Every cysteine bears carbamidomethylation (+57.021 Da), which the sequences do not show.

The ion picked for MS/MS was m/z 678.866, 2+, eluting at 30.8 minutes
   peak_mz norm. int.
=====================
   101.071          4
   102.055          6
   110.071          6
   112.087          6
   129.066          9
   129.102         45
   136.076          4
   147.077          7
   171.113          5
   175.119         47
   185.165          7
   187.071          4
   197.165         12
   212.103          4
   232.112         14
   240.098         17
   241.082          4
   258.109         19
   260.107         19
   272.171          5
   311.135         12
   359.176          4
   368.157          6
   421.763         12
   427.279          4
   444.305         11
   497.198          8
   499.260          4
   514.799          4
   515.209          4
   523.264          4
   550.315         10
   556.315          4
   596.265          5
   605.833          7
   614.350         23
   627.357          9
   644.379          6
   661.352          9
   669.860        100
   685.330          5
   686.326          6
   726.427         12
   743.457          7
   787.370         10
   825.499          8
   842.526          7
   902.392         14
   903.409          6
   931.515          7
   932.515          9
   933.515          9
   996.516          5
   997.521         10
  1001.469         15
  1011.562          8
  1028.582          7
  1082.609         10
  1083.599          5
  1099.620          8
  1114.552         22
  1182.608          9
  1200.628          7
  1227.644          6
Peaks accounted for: y1+ 175.119; y3+ 444.305; y5+ 644.379; y6+ 743.457; y7+ 842.526; y7++ 421.763; y9+ 1028.582; y9++ 514.799; y10+ 1099.620; y10++ 550.315; y11++ 614.350; b2+ 258.109; b5+ 515.209; b11+ 1182.608; y3-NH3+ 427.279; y4-NH3+ 556.315; y5-NH3+ 627.357; y6-NH3+ 726.427; y7-NH3+ 825.499; y9-NH3+ 1011.562; y10-NH3+ 1082.609; y11-NH3++ 605.833; b2-H2O+ 240.098; b2-NH3+ 241.082; b3-H2O+ 311.135; b4-H2O+ 368.157; b5-H2O+ 497.198; b6-H2O+ 596.265; a1+ 102.055; prec-H2O++ 669.860; internal AG 129.066; internal VA 171.113; internal GE 187.071; imm Q 101.071; imm R-NH3 112.087
Candidates, best first:
1. EQAGEVVAELRR	high, 99%
Calculated monoisotopic mass: 1355.7157 Da; Share of listed intensity explained: 60%; Cleavages seen: 8 of 11; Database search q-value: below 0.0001; Protein: Coenzyme F420 biosynthesis-associated protein (FRAAL6586, Q0RBH7); Location: 28-39; Residues the ladder does not order: G4-E5, A8-E9, L10-R11
Likely interfering peptide: KIIVDTYGGYAR (2+), giving y5+ 523.264; y6+ 686.326; y7+ 787.370; y9+ 1001.469; y10+ 1114.552; y11+ 1227.644

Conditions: Source species: Frankia alni ACN14a. Conditions of this sample: strain: ACN14a. Digest: trypsin. The instrument in this experiment was Q Exactive.